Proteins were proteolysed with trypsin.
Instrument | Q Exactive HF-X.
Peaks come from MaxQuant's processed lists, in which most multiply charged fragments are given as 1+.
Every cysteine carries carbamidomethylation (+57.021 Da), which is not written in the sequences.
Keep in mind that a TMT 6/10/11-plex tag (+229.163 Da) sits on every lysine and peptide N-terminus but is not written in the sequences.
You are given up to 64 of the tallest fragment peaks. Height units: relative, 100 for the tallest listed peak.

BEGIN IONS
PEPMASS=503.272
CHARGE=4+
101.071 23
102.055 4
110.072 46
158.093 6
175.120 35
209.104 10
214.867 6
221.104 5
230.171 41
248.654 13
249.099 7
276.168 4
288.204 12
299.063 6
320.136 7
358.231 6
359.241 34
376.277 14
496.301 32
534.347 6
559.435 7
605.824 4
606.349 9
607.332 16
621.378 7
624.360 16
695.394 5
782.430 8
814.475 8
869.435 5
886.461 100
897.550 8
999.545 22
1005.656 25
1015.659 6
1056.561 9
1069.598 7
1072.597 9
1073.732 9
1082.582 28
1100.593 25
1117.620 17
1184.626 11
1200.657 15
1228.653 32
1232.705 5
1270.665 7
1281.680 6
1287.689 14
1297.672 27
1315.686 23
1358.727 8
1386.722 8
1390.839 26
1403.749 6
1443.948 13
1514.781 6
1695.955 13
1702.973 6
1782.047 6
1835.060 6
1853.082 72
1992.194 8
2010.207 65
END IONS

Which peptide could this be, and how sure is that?
QQREDITQSAQHALR
Match confidence: 99%

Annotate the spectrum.
101.071 (immonium Q), 102.055 (immonium E), 110.072 (immonium H), 158.093 (y1-NH3), 175.120 (y1), 209.104 (internal-HA), 230.171 (whole tag), 248.654 (y4^2), 288.204 (y2), 358.231 (b1), 359.241 (y3), 496.301 (y4), 605.824 (b8-H2O^2), 607.332 (y5-NH3), 624.360 (y5), 695.394 (y6), 782.430 (y7), 869.435 (b5-NH3), 886.461 (b5), 999.545 (b6), 1072.597 (a7), 1082.582 (b7-H2O), 1100.593 (b7), 1200.657 (a8), 1228.653 (b8), 1287.689 (a9), 1297.672 (b9-H2O), 1315.686 (b9), 1358.727 (a10), 1386.722 (b10), 1514.781 (b11)

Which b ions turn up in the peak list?
b1, b5, b6, b7, b8, b9, b10 and b11.

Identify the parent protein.
Interleukin enhancer-binding factor 3 (ILF3, Q12906), residues 309 to 323.